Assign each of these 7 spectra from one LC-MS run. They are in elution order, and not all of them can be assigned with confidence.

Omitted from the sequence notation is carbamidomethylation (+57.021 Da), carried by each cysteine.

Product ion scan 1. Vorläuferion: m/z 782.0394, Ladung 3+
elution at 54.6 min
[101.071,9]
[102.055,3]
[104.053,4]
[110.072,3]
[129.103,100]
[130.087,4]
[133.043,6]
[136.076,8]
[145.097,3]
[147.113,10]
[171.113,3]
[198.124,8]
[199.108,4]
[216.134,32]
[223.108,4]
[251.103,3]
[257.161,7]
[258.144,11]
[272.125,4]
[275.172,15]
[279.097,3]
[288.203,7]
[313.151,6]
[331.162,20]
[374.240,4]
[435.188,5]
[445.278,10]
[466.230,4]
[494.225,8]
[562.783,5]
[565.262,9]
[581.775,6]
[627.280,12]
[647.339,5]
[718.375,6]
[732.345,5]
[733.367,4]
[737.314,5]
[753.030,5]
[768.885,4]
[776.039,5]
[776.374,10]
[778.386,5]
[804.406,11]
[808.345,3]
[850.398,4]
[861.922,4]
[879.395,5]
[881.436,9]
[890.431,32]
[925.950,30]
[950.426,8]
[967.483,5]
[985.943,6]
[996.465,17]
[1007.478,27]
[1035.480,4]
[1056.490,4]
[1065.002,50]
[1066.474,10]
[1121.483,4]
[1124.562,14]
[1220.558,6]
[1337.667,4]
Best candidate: SKDYAGDAAQNVKDYASDAVQK
Confidence: very high
Peak annotations:
[101.071,9] "immonium Q"
[102.055,3] "none"
[104.053,4] "none"
[110.072,3] "none"
[129.103,100] "y1-H2O"
[130.087,4] "y1-NH3"
[133.043,6] "none"
[136.076,8] "immonium Y"
[145.097,3] "none"
[147.113,10] "y1"
[171.113,3] "internal AV"
[198.124,8] "b2-H2O"
[199.108,4] "b2-NH3"
[216.134,32] "b2"
[223.108,4] "none"
[251.103,3] "internal DY-CO"
[257.161,7] "y2-H2O"
[258.144,11] "y2-NH3"
[272.125,4] "none"
[275.172,15] "y2"
[279.097,3] "internal DY"
[288.203,7] "none"
[313.151,6] "b3-H2O"
[331.162,20] "b3"
[374.240,4] "y3"
[435.188,5] "none"
[445.278,10] "y4"
[466.230,4] "a4"
[494.225,8] "b4"
[562.783,5] "y10²⁺"
[565.262,9] "b5"
[581.775,6] "none"
[627.280,12] "none"
[647.339,5] "y6"
[718.375,6] "y7"
[732.345,5] "b14²⁺"
[733.367,4] "y13²⁺"
[737.314,5] "b7"
[753.030,5] "y21³⁺"
[768.885,4] "y14²⁺"
[776.039,5] "p-H2O³⁺"
[776.374,10] "p-NH3³⁺"
[778.386,5] "none"
[804.406,11] "y15²⁺"
[808.345,3] "b8"
[850.398,4] "none"
[861.922,4] "y16²⁺"
[879.395,5] "b9"
[881.436,9] "y8"
[890.431,32] "y17²⁺"
[925.950,30] "y18²⁺"
[950.426,8] "b18²⁺"
[967.483,5] "none"
[985.943,6] "b19²⁺"
[996.465,17] "y9"
[1007.478,27] "y19²⁺"
[1035.480,4] "b20²⁺"
[1056.490,4] "y20-NH3²⁺"
[1065.002,50] "y20²⁺"
[1066.474,10] "none"
[1121.483,4] "b11"
[1124.562,14] "y10"
[1220.558,6] "b12"
[1337.667,4] "y12"

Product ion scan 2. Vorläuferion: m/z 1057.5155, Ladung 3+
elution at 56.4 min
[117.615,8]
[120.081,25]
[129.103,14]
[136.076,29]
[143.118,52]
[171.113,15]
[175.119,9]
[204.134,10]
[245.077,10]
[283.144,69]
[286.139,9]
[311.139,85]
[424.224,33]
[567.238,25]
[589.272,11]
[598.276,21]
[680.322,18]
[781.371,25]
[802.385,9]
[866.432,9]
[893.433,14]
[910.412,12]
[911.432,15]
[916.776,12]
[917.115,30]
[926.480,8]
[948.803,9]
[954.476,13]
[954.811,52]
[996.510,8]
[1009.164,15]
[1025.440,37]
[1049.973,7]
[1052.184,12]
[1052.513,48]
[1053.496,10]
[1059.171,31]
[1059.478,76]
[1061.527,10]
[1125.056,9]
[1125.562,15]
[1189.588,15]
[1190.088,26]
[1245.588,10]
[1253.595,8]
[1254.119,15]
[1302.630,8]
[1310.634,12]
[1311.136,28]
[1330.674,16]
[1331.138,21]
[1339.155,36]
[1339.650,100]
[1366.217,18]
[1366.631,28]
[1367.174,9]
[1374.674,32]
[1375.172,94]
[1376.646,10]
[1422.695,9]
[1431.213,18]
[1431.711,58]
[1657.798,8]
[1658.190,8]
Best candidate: FYLAGNQEQEFLKYQQEQGGHQSQKGK
Confidence: low
Peak annotations:
[117.615,8] "none"
[120.081,25] "immonium F"
[129.103,14] "y1-H2O"
[136.076,29] "immonium Y"
[143.118,52] "none"
[171.113,15] "none"
[175.119,9] "none"
[204.134,10] "y2"
[245.077,10] "none"
[283.144,69] "a2"
[286.139,9] "none"
[311.139,85] "b2"
[424.224,33] "b3"
[567.238,25] "none"
[589.272,11] "none"
[598.276,21] "none"
[680.322,18] "none"
[781.371,25] "none"
[802.385,9] "none"
[866.432,9] "none"
[893.433,14] "none"
[910.412,12] "none"
[911.432,15] "none"
[916.776,12] "none"
[917.115,30] "none"
[926.480,8] "y9"
[948.803,9] "none"
[954.476,13] "none"
[954.811,52] "none"
[996.510,8] "none"
[1009.164,15] "none"
[1025.440,37] "none"
[1049.973,7] "none"
[1052.184,12] "none"
[1052.513,48] "none"
[1053.496,10] "none"
[1059.171,31] "none"
[1059.478,76] "none"
[1061.527,10] "none"
[1125.056,9] "none"
[1125.562,15] "none"
[1189.588,15] "none"
[1190.088,26] "none"
[1245.588,10] "none"
[1253.595,8] "none"
[1254.119,15] "none"
[1302.630,8] "none"
[1310.634,12] "none"
[1311.136,28] "none"
[1330.674,16] "none"
[1331.138,21] "none"
[1339.155,36] "none"
[1339.650,100] "none"
[1366.217,18] "none"
[1366.631,28] "none"
[1367.174,9] "none"
[1374.674,32] "none"
[1375.172,94] "none"
[1376.646,10] "none"
[1422.695,9] "none"
[1431.213,18] "none"
[1431.711,58] "none"
[1657.798,8] "none"
[1658.190,8] "none"

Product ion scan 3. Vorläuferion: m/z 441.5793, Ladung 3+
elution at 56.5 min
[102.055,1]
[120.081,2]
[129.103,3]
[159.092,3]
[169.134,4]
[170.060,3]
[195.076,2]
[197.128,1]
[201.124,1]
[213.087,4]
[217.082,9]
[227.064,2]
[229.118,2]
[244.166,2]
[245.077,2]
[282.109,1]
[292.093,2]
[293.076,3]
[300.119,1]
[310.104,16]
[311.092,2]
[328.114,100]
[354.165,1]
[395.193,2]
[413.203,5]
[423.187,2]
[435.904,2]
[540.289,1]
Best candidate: WGLQTGHSVLPK
Confidence: low
Peak annotations:
[102.055,1] "none"
[120.081,2] "none"
[129.103,3] "y1-H2O"
[159.092,3] "immonium W"
[169.134,4] "none"
[170.060,3] "none"
[195.076,2] "none"
[197.128,1] "none"
[201.124,1] "none"
[213.087,4] "none"
[217.082,9] "none"
[227.064,2] "none"
[229.118,2] "none"
[244.166,2] "y2"
[245.077,2] "none"
[282.109,1] "none"
[292.093,2] "none"
[293.076,3] "none"
[300.119,1] "none"
[310.104,16] "none"
[311.092,2] "none"
[328.114,100] "none"
[354.165,1] "none"
[395.193,2] "none"
[413.203,5] "none"
[423.187,2] "none"
[435.904,2] "p-NH3³⁺"
[540.289,1] "b10²⁺"

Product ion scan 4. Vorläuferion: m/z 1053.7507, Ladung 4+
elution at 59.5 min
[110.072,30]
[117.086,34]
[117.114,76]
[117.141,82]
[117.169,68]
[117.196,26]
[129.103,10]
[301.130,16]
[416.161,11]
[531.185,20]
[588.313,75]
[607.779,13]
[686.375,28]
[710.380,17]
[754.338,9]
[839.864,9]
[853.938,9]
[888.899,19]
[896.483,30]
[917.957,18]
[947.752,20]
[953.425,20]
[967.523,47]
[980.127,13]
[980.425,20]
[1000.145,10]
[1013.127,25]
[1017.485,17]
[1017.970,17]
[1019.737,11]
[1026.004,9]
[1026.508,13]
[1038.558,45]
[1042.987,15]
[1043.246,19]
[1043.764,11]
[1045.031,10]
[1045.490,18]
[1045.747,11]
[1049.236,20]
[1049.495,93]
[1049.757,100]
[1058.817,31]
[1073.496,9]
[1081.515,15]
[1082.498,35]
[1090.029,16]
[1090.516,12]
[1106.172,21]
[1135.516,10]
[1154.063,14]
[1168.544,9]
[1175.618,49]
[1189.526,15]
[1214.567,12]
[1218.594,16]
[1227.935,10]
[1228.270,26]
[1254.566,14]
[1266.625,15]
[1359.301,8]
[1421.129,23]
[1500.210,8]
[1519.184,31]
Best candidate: HYDDQGRKVDEYGNVEKQTDEYGNPVHAASVTYVATR
Confidence: high
Peak annotations:
[110.072,30] "immonium H"
[117.086,34] "none"
[117.114,76] "none"
[117.141,82] "none"
[117.169,68] "none"
[117.196,26] "none"
[129.103,10] "none"
[301.130,16] "b2"
[416.161,11] "b3"
[531.185,20] "b4"
[588.313,75] "y11²⁺"
[607.779,13] "b10²⁺"
[686.375,28] "y13²⁺"
[710.380,17] "y6"
[754.338,9] "none"
[839.864,9] "none"
[853.938,9] "none"
[888.899,19] "b15²⁺"
[896.483,30] "y8"
[917.957,18] "y17²⁺"
[947.752,20] "b24³⁺"
[953.425,20] "b16²⁺"
[967.523,47] "y9"
[980.127,13] "none"
[980.425,20] "none"
[1000.145,10] "y27³⁺"
[1013.127,25] "b26³⁺"
[1017.485,17] "b17²⁺"
[1017.970,17] "none"
[1019.737,11] "none"
[1026.004,9] "y19²⁺"
[1026.508,13] "y19²⁺ iso1"
[1038.558,45] "y10"
[1042.987,15] "none"
[1043.246,19] "none"
[1043.764,11] "none"
[1045.031,10] "none"
[1045.490,18] "none"
[1045.747,11] "none"
[1049.236,20] "p-H2O⁴⁺"
[1049.495,93] "p-NH3⁴⁺"
[1049.757,100] "none"
[1058.817,31] "b27³⁺"
[1073.496,9] "none"
[1081.515,15] "b18²⁺"
[1082.498,35] "b28³⁺"
[1090.029,16] "y20²⁺"
[1090.516,12] "none"
[1106.172,21] "b29³⁺"
[1135.516,10] "none"
[1154.063,14] "y21²⁺"
[1168.544,9] "none"
[1175.618,49] "y11"
[1189.526,15] "b20²⁺"
[1214.567,12] "b10"
[1218.594,16] "y22²⁺"
[1227.935,10] "y33³⁺"
[1228.270,26] "y33³⁺ iso1"
[1254.566,14] "none"
[1266.625,15] "none"
[1359.301,8] "none"
[1421.129,23] "b24²⁺"
[1500.210,8] "none"
[1519.184,31] "b26²⁺"

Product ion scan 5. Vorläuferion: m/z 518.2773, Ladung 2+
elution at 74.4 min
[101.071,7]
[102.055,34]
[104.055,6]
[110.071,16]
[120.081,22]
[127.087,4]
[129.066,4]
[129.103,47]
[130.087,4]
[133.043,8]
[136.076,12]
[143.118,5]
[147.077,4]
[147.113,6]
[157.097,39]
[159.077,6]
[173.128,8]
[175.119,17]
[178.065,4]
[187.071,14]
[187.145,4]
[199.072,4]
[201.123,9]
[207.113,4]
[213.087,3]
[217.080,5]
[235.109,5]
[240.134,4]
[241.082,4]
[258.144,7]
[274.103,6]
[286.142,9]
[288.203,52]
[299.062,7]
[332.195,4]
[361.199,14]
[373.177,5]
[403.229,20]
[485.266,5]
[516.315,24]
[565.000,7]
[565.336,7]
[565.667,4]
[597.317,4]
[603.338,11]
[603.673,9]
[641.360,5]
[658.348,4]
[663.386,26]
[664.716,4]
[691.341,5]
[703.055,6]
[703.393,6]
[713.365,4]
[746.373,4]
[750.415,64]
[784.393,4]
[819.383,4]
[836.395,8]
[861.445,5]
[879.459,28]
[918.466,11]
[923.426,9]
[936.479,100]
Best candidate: VGESFLDLR
Confidence: very high
Peak annotations:
[101.071,7] "none"
[102.055,34] "immonium E"
[104.055,6] "none"
[110.071,16] "none"
[120.081,22] "immonium F"
[127.087,4] "none"
[129.066,4] "none"
[129.103,47] "a2"
[130.087,4] "none"
[133.043,8] "none"
[136.076,12] "none"
[143.118,5] "none"
[147.077,4] "none"
[147.113,6] "none"
[157.097,39] "b2"
[159.077,6] "internal GE-CO"
[173.128,8] "none"
[175.119,17] "y1"
[178.065,4] "none"
[187.071,14] "internal GE"
[187.145,4] "none"
[199.072,4] "internal ES-H2O"
[201.123,9] "none"
[207.113,4] "internal SF-CO"
[213.087,3] "none"
[217.080,5] "internal ES"
[235.109,5] "internal SF"
[240.134,4] "none"
[241.082,4] "none"
[258.144,7] "a3"
[274.103,6] "internal GES"
[286.142,9] "b3"
[288.203,52] "y2"
[299.062,7] "none"
[332.195,4] "y5²⁺"
[361.199,14] "none"
[373.177,5] "none"
[403.229,20] "y3"
[485.266,5] "none"
[516.315,24] "y4"
[565.000,7] "none"
[565.336,7] "none"
[565.667,4] "none"
[597.317,4] "none"
[603.338,11] "none"
[603.673,9] "none"
[641.360,5] "none"
[658.348,4] "none"
[663.386,26] "y5"
[664.716,4] "none"
[691.341,5] "none"
[703.055,6] "none"
[703.393,6] "none"
[713.365,4] "none"
[746.373,4] "none"
[750.415,64] "y6"
[784.393,4] "none"
[819.383,4] "none"
[836.395,8] "none"
[861.445,5] "b8"
[879.459,28] "y7"
[918.466,11] "y8-H2O"
[923.426,9] "none"
[936.479,100] "y8"

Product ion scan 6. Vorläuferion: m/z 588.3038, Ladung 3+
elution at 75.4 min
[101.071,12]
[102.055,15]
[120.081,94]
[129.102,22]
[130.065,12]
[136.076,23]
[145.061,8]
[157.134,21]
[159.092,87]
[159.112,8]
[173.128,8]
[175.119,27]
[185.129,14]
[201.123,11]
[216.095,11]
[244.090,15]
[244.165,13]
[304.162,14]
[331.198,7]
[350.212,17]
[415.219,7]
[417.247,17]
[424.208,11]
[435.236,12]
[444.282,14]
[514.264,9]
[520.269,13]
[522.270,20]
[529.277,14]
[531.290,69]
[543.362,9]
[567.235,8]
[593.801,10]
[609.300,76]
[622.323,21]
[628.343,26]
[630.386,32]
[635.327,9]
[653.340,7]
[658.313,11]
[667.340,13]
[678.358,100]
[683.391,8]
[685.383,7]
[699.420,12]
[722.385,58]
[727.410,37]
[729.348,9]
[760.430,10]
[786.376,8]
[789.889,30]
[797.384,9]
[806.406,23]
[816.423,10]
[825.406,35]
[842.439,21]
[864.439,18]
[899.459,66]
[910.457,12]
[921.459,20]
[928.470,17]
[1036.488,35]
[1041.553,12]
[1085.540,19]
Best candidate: LAARDTVDGWFNIER
Confidence: very high
Peak annotations:
[101.071,12] "none"
[102.055,15] "immonium E"
[120.081,94] "immonium F"
[129.102,22] "none"
[130.065,12] "none"
[136.076,23] "none"
[145.061,8] "none"
[157.134,21] "a2"
[159.092,87] "immonium W"
[159.112,8] "none"
[173.128,8] "internal TV-CO"
[175.119,27] "y1"
[185.129,14] "b2"
[201.123,11] "internal TV"
[216.095,11] "none"
[244.090,15] "none"
[244.165,13] "none"
[304.162,14] "y2"
[331.198,7] "none"
[350.212,17] "none"
[415.219,7] "none"
[417.247,17] "y3"
[424.208,11] "y6-NH3²⁺"
[435.236,12] "none"
[444.282,14] "none"
[514.264,9] "y4-NH3"
[520.269,13] "none"
[522.270,20] "none"
[529.277,14] "none"
[531.290,69] "y4"
[543.362,9] "none"
[567.235,8] "none"
[593.801,10] "none"
[609.300,76] "none"
[622.323,21] "none"
[628.343,26] "b6"
[630.386,32] "none"
[635.327,9] "none"
[653.340,7] "none"
[658.313,11] "none"
[667.340,13] "none"
[678.358,100] "y5"
[683.391,8] "none"
[685.383,7] "none"
[699.420,12] "a7"
[722.385,58] "none"
[727.410,37] "b7"
[729.348,9] "none"
[760.430,10] "none"
[786.376,8] "b14-NH3²⁺"
[789.889,30] "y13²⁺"
[797.384,9] "none"
[806.406,23] "none"
[816.423,10] "none"
[825.406,35] "y14²⁺"
[842.439,21] "b8"
[864.439,18] "y6"
[899.459,66] "b9"
[910.457,12] "none"
[921.459,20] "y7"
[928.470,17] "none"
[1036.488,35] "y8"
[1041.553,12] "none"
[1085.540,19] "b10"
Apparently also in the isolation window: NELDKGIGTIISSPYR, 3+, precursor 588.32. Ions: y3 435.24, y4 522.27, y5 609.30, y6 722.39, b9 928.47, b10 1041.55

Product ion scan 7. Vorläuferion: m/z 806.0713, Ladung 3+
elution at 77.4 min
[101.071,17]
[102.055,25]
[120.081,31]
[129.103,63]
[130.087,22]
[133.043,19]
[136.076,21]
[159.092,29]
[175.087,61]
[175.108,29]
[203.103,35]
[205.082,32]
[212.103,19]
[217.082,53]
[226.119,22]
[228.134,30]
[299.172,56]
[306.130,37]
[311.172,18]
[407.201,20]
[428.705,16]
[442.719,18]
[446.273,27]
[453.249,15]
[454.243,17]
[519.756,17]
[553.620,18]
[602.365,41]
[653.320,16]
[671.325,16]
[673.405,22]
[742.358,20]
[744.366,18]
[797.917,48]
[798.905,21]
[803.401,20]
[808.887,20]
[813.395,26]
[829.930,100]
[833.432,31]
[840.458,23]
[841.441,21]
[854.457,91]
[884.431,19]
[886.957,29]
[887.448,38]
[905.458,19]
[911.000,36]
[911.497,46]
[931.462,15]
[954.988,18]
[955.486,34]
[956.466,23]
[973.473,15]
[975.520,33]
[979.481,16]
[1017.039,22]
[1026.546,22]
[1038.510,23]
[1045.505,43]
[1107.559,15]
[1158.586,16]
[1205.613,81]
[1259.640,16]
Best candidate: TTPGGVAASMAAAATLNQNRQVTDA
Confidence: high
Peak annotations:
[101.071,17] "immonium Q"
[102.055,25] "none"
[120.081,31] "none"
[129.103,63] "none"
[130.087,22] "none"
[133.043,19] "none"
[136.076,21] "none"
[159.092,29] "none"
[175.087,61] "none"
[175.108,29] "a2"
[203.103,35] "b2"
[205.082,32] "y2"
[212.103,19] "none"
[217.082,53] "none"
[226.119,22] "none"
[228.134,30] "none"
[299.172,56] "none"
[306.130,37] "y3"
[311.172,18] "none"
[407.201,20] "none"
[428.705,16] "none"
[442.719,18] "none"
[446.273,27] "none"
[453.249,15] "none"
[454.243,17] "none"
[519.756,17] "none"
[553.620,18] "none"
[602.365,41] "none"
[653.320,16] "none"
[671.325,16] "none"
[673.405,22] "none"
[742.358,20] "none"
[744.366,18] "none"
[797.917,48] "none"
[798.905,21] "none"
[803.401,20] "y7"
[808.887,20] "none"
[813.395,26] "none"
[829.930,100] "none"
[833.432,31] "none"
[840.458,23] "none"
[841.441,21] "none"
[854.457,91] "none"
[884.431,19] "none"
[886.957,29] "none"
[887.448,38] "none"
[905.458,19] "none"
[911.000,36] "none"
[911.497,46] "none"
[931.462,15] "y8"
[954.988,18] "none"
[955.486,34] "none"
[956.466,23] "none"
[973.473,15] "none"
[975.520,33] "none"
[979.481,16] "none"
[1017.039,22] "none"
[1026.546,22] "none"
[1038.510,23] "none"
[1045.505,43] "y9"
[1107.559,15] "y23²⁺"
[1158.586,16] "y10"
[1205.613,81] "none"
[1259.640,16] "y11"

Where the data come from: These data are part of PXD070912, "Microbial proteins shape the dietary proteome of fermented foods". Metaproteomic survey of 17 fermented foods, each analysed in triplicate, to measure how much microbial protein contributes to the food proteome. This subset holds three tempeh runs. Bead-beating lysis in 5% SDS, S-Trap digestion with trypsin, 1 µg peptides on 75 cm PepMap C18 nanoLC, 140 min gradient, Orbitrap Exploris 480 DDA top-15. Sample details: material: tempeh; extract: SDS lysate, S-Trap tryptic peptides. Enzyme: trypsin. Instrument used: Orbitrap Exploris 480. Fragmentation used: HCD.